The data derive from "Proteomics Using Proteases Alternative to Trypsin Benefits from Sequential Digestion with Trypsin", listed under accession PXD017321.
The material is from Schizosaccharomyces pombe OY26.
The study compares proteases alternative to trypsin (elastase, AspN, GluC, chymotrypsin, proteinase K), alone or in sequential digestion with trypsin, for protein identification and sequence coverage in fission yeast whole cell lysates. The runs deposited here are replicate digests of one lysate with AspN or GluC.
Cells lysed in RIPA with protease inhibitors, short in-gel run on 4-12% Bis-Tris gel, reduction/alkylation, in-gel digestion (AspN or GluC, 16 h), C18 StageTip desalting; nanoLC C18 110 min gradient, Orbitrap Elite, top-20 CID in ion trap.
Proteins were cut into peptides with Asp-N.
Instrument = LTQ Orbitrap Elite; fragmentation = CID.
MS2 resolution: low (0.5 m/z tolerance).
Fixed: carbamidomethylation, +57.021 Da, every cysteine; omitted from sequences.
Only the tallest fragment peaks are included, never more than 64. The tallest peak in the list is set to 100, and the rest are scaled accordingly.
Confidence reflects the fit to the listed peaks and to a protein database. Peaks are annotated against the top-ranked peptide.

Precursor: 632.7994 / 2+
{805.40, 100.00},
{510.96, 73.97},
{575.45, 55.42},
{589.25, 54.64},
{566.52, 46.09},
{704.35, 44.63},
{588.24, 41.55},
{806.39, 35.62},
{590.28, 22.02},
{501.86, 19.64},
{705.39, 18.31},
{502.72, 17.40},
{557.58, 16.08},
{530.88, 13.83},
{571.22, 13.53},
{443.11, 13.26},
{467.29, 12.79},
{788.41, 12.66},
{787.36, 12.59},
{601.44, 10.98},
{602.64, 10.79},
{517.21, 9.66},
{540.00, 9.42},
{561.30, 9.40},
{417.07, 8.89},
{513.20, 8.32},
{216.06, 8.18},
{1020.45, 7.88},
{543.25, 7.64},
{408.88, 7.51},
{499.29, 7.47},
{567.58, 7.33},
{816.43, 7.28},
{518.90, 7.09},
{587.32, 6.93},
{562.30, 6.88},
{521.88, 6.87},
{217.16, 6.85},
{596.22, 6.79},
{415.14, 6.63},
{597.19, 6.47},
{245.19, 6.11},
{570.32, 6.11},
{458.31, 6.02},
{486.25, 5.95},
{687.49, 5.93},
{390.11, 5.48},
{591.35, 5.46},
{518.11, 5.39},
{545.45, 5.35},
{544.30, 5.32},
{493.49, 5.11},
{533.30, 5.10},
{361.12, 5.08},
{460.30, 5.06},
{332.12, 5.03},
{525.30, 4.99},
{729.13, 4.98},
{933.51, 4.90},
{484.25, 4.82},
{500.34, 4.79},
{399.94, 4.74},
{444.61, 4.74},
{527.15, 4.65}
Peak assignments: 533.30 = y4, 704.35 = y6 +NG, 805.40 = y7 +T, 933.51 = y8 +K, 467.29 = y8^2, 1020.45 = y9 +S, 510.96 = y9^2, 575.45 = y10^2 +E, 245.19 = b2 +DE, 332.12 = b3 +S, 460.30 = b4 +K, 561.30 = b5 +T, 530.88 = b10^2, 787.36 = y7-H2O, 788.41 = y7-NH3, 501.86 = y9-H2O^2, 566.52 = y10-H2O^2, 443.11 = b4-NH3, 543.25 = b5-H2O, 705.39 = y6 13C, 806.39 = y7 13C
Interpretation: DESKTNGRTAW
Conf.: 0.99
Formula: C52H81N17O20
Intensity explained: 55%
Backbone bonds with an ion: 7 of 10
Taxon: Schizosaccharomyces pombe
Residues whose order the peaks leave open: N6-G7, R8-A10